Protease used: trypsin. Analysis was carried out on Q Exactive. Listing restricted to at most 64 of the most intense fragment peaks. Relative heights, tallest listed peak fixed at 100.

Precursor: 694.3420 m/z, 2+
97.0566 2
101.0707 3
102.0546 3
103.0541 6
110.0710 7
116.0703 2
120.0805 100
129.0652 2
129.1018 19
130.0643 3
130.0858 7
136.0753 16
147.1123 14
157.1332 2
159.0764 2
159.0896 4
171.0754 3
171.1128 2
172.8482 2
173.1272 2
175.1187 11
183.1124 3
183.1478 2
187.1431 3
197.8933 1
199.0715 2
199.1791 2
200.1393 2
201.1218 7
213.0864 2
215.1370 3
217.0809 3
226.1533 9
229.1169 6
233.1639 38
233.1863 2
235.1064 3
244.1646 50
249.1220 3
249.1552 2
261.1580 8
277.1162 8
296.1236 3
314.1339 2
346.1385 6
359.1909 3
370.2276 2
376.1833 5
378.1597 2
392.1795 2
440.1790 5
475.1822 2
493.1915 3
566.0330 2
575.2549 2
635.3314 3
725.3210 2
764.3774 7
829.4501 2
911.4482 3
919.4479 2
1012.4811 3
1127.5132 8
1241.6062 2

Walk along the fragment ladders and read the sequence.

Taking the precursor at m/z 694.3420 with its charge of 2+, we get a neutral mass of 1386.669 Da.

y series, read from the C-terminus, starting from water plus a proton (19.018):
y1 147.1123: +128.0945 = K
y2 244.1646: +97.0523 = P
y3 359.1909: +115.0263 = D
y5 635.3314: +276.1405 = a gap consistent with L/I + Y
y6 764.3774: +129.0460 = E
y7 911.4482: +147.0708 = F
y8 1012.4811: +101.0329 = T
y9 1127.5132: +115.0321 = D
MH+ - last y ion: 260.16 = a gap consistent with F + L/I

Stepping through the b ions from the N-terminus, beginning from a proton (1.007):
b2 261.1580: +260.1507 = a gap consistent with F + L/I
b3 376.1833: +115.0253 = D

The steps fix <260.1507>DTFE<276.1405>DPK, where a mass stands for residues that they leave open.

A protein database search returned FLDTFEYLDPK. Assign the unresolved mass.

Gap 260.1507 -> FL (260.152)
Gap 276.1405 -> YL (276.147)
Peptide mass: 1386.671 Da (calculated).

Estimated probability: 0.99
Fragment assignments: y1 = 147.1123, y2 = 244.1646, y3 = 359.1909, y5 = 635.3314, y6 = 764.3774, y7 = 911.4482, y8 = 1012.4811, y9 = 1127.5132, b2 = 261.1580, b3 = 376.1833, y1-H2O = 129.1018, y1-NH3 = 130.0858, y2-H2O = 226.1533, a2 = 233.1639, int DT-H2O = 199.0715, int LD-CO = 201.1218, int DP = 213.0864, int DT = 217.0809, int LD = 229.1169, int TF = 249.1220, int FE = 277.1162, int YLD = 392.1795, int FEY = 440.1790, int DTFE = 493.1915, immonium E = 102.0546, immonium F = 120.0805, immonium Y = 136.0753